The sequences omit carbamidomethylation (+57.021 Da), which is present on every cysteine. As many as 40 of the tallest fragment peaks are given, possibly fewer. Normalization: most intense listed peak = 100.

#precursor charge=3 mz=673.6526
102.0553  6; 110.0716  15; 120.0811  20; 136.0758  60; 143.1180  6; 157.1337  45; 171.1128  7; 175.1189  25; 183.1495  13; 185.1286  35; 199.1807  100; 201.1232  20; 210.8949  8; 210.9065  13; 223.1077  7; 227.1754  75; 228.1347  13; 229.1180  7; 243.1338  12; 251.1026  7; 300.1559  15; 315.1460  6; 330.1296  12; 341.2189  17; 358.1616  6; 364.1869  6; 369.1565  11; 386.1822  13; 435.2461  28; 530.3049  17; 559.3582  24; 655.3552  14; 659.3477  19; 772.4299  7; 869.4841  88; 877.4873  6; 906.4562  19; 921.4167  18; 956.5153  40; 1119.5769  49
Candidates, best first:
  LADDVDLEQVANETHGHVG | 0.60
  something unlisted | 0.40
Explained peaks: 921.4167: y9+, 185.1286: b2+, 300.1559: b3+, 157.1337: a2+, 102.0553: imm. E, 110.0716: imm. H

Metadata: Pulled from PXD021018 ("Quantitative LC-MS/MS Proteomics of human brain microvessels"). In terms of species, the sample is from Homo sapiens. Sample conditions: material: brain microvessels; extract: tryptic peptides (FASP). Proteolysis: trypsin. Acquisition details: instrument Q Exactive HF, fragmentation HCD.